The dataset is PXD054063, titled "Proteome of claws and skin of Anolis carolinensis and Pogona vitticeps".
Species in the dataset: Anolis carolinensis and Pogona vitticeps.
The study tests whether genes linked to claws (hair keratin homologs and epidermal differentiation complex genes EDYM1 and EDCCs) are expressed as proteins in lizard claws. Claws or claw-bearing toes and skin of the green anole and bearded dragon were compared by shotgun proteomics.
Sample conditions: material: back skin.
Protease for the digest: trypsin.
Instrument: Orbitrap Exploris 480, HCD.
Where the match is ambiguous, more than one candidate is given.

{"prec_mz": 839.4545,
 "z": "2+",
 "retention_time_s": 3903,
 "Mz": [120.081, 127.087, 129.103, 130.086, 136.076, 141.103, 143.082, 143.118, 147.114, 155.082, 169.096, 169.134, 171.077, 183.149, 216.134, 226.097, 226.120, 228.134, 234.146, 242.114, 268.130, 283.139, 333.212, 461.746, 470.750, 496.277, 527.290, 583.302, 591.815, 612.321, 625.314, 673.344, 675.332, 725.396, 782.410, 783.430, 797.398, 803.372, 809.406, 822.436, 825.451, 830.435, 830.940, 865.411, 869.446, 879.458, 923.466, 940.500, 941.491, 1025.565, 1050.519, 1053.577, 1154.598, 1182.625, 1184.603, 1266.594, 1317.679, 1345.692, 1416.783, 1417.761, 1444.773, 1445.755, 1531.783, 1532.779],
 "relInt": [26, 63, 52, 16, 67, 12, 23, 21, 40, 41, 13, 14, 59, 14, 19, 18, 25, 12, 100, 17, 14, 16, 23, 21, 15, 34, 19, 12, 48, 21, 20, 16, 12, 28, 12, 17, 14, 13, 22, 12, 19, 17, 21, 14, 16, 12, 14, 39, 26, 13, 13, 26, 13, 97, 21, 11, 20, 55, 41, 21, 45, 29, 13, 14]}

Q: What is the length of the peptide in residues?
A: 16 residues in total.

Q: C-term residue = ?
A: Lysine [K].

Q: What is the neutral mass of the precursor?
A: 1676.894 Da, obtained as 2 × (m/z − 1.00728).

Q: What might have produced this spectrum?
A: {"GGRQVNLGSALEYVSK": "very strong"}

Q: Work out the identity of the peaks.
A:
m/z 147.114: y1 +K
m/z 234.146: y2 +S
m/z 333.212: y3 +V
m/z 496.277: y4 +Y
m/z 625.314: y5 +E
m/z 612.321: b6
m/z 725.396: b7 +L
m/z 869.446: b9 +GS
m/z 940.500: b10 +A
m/z 470.750: b10++
m/z 1053.577: b11 +L
m/z 527.290: b11++
m/z 1182.625: b12 +E
m/z 591.815: b12++
m/z 1345.692: b13 +Y
m/z 673.344: b13++
m/z 1444.773: b14 +V
m/z 1531.783: b15 +S
m/z 129.103: y1-H2O
m/z 130.086: y1-NH3
m/z 216.134: y2-H2O
m/z 879.458: y8-NH3
m/z 923.466: b10-NH3
m/z 461.746: b10-H2O++
m/z 583.302: b12-NH3++
m/z 830.435: precursor-H2O++
m/z 830.940: precursor-NH3++
m/z 228.134: QV internal
m/z 136.076: immonium Y
m/z 1532.779: b15 13C

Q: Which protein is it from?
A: Collagen alpha-3(VI) chain (COL6A3, A0A803TB65, Anolis carolinensis), residues 1305 to 1320; number of other genes with the same peptide: 1.

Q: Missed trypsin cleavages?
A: 1 in total, after R3.